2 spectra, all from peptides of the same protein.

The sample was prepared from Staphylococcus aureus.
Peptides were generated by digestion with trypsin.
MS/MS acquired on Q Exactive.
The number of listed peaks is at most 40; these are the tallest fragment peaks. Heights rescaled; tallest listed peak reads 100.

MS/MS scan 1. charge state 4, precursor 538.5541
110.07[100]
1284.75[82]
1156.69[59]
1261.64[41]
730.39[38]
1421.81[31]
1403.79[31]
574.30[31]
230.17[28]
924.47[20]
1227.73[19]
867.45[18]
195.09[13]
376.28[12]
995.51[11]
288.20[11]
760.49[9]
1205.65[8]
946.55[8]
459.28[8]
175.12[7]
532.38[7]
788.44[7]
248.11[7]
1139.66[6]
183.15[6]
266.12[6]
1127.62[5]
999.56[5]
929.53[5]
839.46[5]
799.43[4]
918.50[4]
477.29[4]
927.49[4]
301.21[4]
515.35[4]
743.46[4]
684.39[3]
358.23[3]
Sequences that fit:
#1 (tmt)-AGTN(deam)GVHGAPLGEVERK(tmt), 0.99
Peaks accounted for: imm. H (110.07), int(HG) (195.09), cleaved tag (230.17), int(HGA) (266.12), b1 (301.21), b2 (358.23), y1 (376.28), b3 (459.28), y2-NH3 (515.35), y2 (532.38), b4 (574.30), b6 (730.39), y4-NH3 (743.46), y4 (760.49), a7 (839.46), b7 (867.45), b8 (924.47), y6-NH3 (929.53), y6 (946.55), b9 (995.51), y8-NH3 (1139.66), y8 (1156.69), b11 (1205.65), y9 (1227.73), y10 (1284.75), y11-H2O (1403.79), y11 (1421.81)

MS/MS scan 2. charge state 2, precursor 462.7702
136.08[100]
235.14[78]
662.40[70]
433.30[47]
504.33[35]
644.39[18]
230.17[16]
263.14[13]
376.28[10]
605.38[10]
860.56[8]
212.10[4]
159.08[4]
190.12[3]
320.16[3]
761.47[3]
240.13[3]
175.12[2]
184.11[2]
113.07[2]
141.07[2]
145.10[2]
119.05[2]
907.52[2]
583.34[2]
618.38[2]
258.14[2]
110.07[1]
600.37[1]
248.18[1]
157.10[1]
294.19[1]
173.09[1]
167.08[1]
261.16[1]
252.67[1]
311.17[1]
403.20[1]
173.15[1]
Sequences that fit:
#1 YVGTAGK(tmt), 0.99
Peaks accounted for: imm. Y (136.08), int(GT-H2O) (141.07), int(TA-CO) (145.10), int(VG) (157.10), int(GT) (159.08), int(TA) (173.09), cleaved tag (230.17), a2 (235.14), int(VGT-H2O) (240.13), int(VGT) (258.14), b2 (263.14), y4-H2O(2+) (294.19), b3 (320.16), y1 (376.28), b4-H2O (403.20), y2 (433.30), y3 (504.33), y4 (605.38), y5-H2O (644.39), y5 (662.40), y6 (761.47)

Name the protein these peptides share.
Transketolase (tkt, P66962).

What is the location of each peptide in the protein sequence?
AGTNGVHGAPLGEVERK (255-271), YVGTAGK (622-628).

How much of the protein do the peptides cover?
The peptides cover 24 of the 662 residues, i.e. 4%.